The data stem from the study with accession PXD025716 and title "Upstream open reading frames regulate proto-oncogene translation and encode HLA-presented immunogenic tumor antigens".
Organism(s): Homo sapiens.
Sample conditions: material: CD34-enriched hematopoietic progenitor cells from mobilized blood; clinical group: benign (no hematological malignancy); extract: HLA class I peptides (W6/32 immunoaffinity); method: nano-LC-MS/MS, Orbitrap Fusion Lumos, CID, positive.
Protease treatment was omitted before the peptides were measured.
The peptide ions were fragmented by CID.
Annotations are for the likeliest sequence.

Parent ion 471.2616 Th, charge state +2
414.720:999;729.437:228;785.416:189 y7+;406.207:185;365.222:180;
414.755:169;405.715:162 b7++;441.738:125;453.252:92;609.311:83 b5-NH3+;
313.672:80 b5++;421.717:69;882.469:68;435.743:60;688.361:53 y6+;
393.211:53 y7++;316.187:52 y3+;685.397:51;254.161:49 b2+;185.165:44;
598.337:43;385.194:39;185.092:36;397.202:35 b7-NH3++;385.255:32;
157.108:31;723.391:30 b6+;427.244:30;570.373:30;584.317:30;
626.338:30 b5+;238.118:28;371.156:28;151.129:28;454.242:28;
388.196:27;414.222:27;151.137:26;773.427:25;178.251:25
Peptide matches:
#1 RPSERPSL [99%]
Modifications: none
Formula: C39H68N14O13
Theoretical neutral mass: 940.5090 Da
Matched intensity: 23%
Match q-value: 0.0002
Protein match: Serine/threonine-protein kinase pim-3 (PIM3, Q86V86)
Position in protein: 277-284
Protein's organism: Homo sapiens
Stretches of unproven order: S3-R5